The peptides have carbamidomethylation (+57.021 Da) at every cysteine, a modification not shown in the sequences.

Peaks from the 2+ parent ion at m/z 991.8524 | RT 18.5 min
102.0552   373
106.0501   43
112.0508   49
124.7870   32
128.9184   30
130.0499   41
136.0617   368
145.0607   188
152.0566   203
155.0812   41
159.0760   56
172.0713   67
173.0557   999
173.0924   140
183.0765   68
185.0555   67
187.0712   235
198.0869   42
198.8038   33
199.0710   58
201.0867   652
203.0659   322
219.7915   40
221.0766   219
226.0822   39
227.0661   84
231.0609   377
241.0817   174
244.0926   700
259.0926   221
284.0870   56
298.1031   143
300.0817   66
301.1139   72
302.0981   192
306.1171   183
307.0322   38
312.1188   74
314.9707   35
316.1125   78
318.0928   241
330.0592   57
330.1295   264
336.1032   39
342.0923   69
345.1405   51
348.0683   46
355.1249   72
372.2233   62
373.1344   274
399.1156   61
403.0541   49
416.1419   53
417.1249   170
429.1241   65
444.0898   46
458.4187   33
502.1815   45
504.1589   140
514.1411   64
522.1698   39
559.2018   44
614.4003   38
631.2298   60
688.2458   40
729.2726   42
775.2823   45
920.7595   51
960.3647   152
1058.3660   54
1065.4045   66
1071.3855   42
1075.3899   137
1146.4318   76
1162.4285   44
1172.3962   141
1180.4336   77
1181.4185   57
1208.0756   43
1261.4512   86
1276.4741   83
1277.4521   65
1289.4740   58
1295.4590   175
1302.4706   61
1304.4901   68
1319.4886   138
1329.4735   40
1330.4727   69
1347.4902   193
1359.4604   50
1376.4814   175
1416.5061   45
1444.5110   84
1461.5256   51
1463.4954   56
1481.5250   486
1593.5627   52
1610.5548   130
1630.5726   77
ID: [Carbamyl]-EAEEGEDDRDSANGEDDS
ID confidence: almost certain
Other possibilities: none
Modifications: carbamylation on the N-terminus
Elemental formula: C72H107N23O43
Theoretical neutral mass: 1981.6893 Da
Precursor error: +0.5 ppm
Protein's organism: Homo sapiens
Ions assigned: {"102.0552": "immonium E", "106.0501": "y1+", "145.0607": "a1+", "159.0760": "internal SA", "172.0713": "internal NG", "173.0557": "b1+", "173.0924": "internal AE-CO", "183.0765": "internal AE-H2O", "187.0712": "internal EG", "201.0867": "internal AE", "203.0659": "y2-H2O+", "221.0766": "y2+", "226.0822": "b2-H2O+", "231.0609": "internal DD", "241.0817": "internal EE-H2O", "244.0926": "b2+", "259.0926": "internal EE", "284.0870": "internal GED-H2O", "298.1031": "internal EEG-H2O", "301.1139": "internal NGE", "302.0981": "internal GED", "312.1188": "internal AEE-H2O", "316.1125": "internal EEG", "318.0928": "y3-H2O+", "330.1295": "internal AEE", "336.1032": "y3+", "345.1405": "a3+", "355.1249": "b3-H2O+", "373.1344": "b3+", "416.1419": "internal NGED", "417.1249": "internal GEDD", "502.1815": "b4+", "504.1589": "y5-H2O+", "522.1698": "y5+", "559.2018": "b5+", "688.2458": "b6+", "1065.4045": "y10+", "1162.4285": "y11-H2O+", "1172.3962": "b10-NH3+", "1180.4336": "y11+", "1277.4521": "y12-H2O+", "1295.4590": "y12+", "1319.4886": "a12+", "1329.4735": "b12-H2O+", "1330.4727": "b12-NH3+", "1347.4902": "b12+", "1444.5110": "b13-NH3+", "1461.5256": "b13+", "1463.4954": "y14-H2O+", "1481.5250": "y14+", "1610.5548": "y15+", "1630.5726": "b15-NH3+"}

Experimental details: Taxonomy: Homo sapiens. The sample: material: T lymphocyte nuclei; extract: TiO2 phosphopeptide enrichment; silac mix: resting vs IL-2 stimulated 5 min. For these spectra the fragmentation method was HCD.